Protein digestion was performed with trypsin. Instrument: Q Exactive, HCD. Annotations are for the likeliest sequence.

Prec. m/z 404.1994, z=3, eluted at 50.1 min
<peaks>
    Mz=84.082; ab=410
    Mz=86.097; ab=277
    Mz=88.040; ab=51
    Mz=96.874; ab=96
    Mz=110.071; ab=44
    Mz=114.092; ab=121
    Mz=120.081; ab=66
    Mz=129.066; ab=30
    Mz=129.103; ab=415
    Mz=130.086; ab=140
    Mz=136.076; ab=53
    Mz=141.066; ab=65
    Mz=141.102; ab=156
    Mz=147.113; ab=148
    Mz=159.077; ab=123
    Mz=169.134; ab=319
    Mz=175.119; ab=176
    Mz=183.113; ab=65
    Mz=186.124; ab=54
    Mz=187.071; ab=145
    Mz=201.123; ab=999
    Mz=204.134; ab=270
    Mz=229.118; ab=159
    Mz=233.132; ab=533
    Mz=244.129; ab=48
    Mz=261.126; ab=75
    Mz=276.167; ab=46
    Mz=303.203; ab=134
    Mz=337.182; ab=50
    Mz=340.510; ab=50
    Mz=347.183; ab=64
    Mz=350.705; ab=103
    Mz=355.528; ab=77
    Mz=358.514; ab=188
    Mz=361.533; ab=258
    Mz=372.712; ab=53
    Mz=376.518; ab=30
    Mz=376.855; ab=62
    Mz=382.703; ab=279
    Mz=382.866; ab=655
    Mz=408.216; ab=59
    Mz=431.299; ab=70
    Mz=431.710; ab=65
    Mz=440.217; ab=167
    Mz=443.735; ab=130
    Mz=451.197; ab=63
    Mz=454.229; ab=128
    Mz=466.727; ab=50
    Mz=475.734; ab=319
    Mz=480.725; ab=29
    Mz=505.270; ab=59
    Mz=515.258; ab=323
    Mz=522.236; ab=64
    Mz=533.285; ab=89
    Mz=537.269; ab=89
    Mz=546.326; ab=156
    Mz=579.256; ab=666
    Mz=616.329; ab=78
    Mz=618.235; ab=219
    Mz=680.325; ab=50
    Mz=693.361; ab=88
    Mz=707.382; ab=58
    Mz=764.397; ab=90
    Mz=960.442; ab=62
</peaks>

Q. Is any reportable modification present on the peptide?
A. Affirmative: oxidation on M1 and oxidation on M6.

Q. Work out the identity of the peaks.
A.
ion	m/z
y1	147.11
y2	204.13
y3	303.20
y4	431.30
y5	546.33
y6	693.36
y6^2	347.18
y7	764.40
y7^2	382.70
y8^2	440.22
y9^2	475.73
b2	261.13
y1-H2O	129.10
y1-NH3	130.09
y2-H2O	186.12
y7-CH4SO^2	350.71
y8-CH4SO^2	408.22
y9-CH4SO^2	443.74
y9-H2O^2	466.73
b5-CH4SO	454.23
a2	233.13
parent-CH4SO^3	382.87
Imm-K-NH3	84.08
Imm-L/I	86.10
Imm-D	88.04

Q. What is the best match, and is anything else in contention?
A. M[Oxidation]IADAM[Oxidation]DKVGK
Est. probability: 0.99

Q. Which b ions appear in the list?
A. b2.

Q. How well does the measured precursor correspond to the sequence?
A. Theory gives m/z 404.1984; the error is then +2.5 ppm.

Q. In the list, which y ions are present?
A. y1, y2, y3, y4, y5, y6, y7, y8 and y9.